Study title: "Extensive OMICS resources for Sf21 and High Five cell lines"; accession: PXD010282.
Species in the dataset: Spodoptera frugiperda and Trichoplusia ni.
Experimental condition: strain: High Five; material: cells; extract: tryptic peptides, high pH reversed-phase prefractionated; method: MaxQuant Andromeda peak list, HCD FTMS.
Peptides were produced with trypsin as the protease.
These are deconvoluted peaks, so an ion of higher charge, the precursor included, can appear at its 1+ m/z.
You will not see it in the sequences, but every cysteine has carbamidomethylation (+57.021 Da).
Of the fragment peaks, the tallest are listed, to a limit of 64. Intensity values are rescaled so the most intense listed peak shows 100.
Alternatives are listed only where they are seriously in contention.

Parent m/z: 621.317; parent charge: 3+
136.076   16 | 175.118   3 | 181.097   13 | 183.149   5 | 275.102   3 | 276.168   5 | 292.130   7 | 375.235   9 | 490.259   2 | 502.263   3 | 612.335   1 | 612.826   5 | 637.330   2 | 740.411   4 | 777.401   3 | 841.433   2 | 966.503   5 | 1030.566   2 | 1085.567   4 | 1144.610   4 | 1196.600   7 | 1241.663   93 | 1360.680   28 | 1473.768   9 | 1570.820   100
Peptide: YQPISENPSVTRN(deam)SLR
Probability: 0.98
PTMs: deamidation on N13
Chemical formula: C79H128N24O28
Matched intensity: 58%
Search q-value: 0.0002
Labelled peaks:
136.08,immonium Y
175.12,y1
275.10,b2-17
292.13,b2
375.24,y3
490.26,y4
502.26,b4
637.33,y11(2+)
777.40,y14-17(2+)
841.43,y15-17(2+)
1030.57,y9
1144.61,y10
1360.68,y12
1473.77,y13
1570.82,y14